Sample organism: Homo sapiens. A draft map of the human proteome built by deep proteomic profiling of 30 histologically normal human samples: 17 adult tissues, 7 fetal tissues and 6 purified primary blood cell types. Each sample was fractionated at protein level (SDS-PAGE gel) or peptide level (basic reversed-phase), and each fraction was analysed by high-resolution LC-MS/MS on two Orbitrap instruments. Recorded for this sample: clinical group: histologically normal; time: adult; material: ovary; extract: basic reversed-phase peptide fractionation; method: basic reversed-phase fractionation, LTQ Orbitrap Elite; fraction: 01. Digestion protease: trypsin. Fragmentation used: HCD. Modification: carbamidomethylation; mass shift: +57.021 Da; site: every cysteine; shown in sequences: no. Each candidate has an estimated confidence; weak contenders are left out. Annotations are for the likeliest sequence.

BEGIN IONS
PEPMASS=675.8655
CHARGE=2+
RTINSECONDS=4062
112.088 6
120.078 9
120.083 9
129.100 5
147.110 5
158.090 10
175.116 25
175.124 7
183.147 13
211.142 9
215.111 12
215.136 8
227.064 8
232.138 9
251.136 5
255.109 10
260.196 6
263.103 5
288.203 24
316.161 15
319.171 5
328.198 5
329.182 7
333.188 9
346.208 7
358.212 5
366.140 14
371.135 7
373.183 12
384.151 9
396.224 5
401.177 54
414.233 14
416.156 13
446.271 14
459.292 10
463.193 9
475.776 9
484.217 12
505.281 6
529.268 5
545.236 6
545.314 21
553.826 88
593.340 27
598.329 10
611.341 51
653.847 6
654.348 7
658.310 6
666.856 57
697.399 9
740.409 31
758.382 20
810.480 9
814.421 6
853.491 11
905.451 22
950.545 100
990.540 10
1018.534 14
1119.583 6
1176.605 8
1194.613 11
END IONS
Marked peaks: 175.116 -> y1, 232.138 -> y2, 333.188 -> y3, 446.271 -> y4, 593.340 -> y5, 740.409 -> y6, 853.491 -> y7, 950.545 -> y8, 475.776 -> y8²⁺, 553.826 -> y9²⁺, 611.341 -> y10²⁺, 401.177 -> b3, 758.382 -> b6, 905.451 -> b7, 1018.534 -> b8, 1119.583 -> b9, 1176.605 -> b10, 158.090 -> y1-NH3, 215.111 -> y2-NH3, 316.161 -> y3-NH3, 545.314 -> y9-NH3²⁺, 227.064 -> b2-H2O, 384.151 -> b3-NH3, 373.183 -> a3, 990.540 -> a8, 666.856 -> parent-H2O²⁺, 358.212 -> int. PLF, 505.281 -> int. PLFF, 120.083 -> Imm-F
Best candidate: EDRPLFFLTGR
Reliability: 99%
Next best: n/a
Elemental formula: C62H95N17O17 | Monoisotopic mass: 1349.7092 Da | From protein: Protein GREB1 (GREB1, Q4ZG55) | Protein positions: 1937-1947 | Organism: Homo sapiens | Precursor neutral mass: 1349.716 Da